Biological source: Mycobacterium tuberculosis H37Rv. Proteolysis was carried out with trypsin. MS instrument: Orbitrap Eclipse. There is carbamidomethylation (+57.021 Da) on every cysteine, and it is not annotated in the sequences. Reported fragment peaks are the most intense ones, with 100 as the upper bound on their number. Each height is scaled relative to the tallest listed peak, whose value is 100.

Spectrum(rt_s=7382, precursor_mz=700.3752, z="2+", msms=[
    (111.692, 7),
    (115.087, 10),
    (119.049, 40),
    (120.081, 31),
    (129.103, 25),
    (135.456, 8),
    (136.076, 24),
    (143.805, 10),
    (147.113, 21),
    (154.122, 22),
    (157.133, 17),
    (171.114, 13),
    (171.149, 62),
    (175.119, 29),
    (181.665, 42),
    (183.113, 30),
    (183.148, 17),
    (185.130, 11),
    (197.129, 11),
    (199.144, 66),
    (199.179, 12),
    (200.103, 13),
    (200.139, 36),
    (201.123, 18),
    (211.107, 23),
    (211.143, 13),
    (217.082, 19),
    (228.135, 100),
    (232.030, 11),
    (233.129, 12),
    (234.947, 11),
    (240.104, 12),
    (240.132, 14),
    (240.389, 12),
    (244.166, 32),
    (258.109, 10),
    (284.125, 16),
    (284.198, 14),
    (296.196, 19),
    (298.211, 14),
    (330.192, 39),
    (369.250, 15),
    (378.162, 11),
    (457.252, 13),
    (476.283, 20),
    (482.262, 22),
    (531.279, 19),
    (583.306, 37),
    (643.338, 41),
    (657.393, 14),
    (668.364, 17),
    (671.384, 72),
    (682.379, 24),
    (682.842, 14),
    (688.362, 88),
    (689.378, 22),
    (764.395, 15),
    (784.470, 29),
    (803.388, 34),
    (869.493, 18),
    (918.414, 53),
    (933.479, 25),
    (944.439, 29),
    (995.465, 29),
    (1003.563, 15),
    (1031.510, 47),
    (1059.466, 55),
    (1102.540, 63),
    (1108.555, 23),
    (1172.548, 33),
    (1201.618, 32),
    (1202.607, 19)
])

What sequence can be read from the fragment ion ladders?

The neutral mass is 1398.736 Da for the 2+ precursor at m/z 700.3752.

The y series is read from the C-terminus and starts from water plus a proton (19.018):
y1 175.119: +156.101 = R
y(n) 476.283: +301.164 = a stretch that the mass alone does not identify
y(n) 688.362: +212.079 = a gap that could be D + P
y(n) 803.388: +115.026 = D
y(n) 918.414: +115.026 = D
y(n) 1031.510: +113.096 = L/I
y(n) 1102.540: +71.030 = A
y(n) 1201.618: +99.078 = V
Interval from the last y ion to the full peptide (MH+): 198.13 = a gap consistent with V + V

b ions, from the N-terminus, starting at a proton (1.007):
b2 199.144: +198.137 = a gap consistent with V + V
b3 298.211: +99.067 = V
b4 369.250: +71.039 = A

What the steps support is <gap 198.137>VALDD<gap 212.079><gap 301.164>R; they leave the rest open. Any L could be I.

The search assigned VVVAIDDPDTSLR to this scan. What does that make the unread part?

VV weighs 198.137, for the gap of 198.137.
PD weighs 212.080, for the gap of 212.079.
TSL weighs 301.164, for the gap of 301.164.
Total: 1398.735 Da calculated, 1398.736 Da from the precursor.

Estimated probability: 0.99
Annotated peaks:
171.149  a2+
175.119  y1+
199.144  b2+
284.198  int. VAI
298.211  b3+
369.250  b4+
476.283  y4+
688.362  y6+
803.388  y7+
918.414  y8+
1031.510  y9+
1102.540  y10+
1201.618  y11+
Another precursor seems to contribute: LNLDDM[+15.9949]VTTAYK, charge 2, m/z 700.34; its peaks: y1+ 147.113, b2+ 228.135, y4+ 482.262, y5+ 583.306, y6+ 682.379, y8+ 944.439, y9+ 1059.466, y10+ 1172.548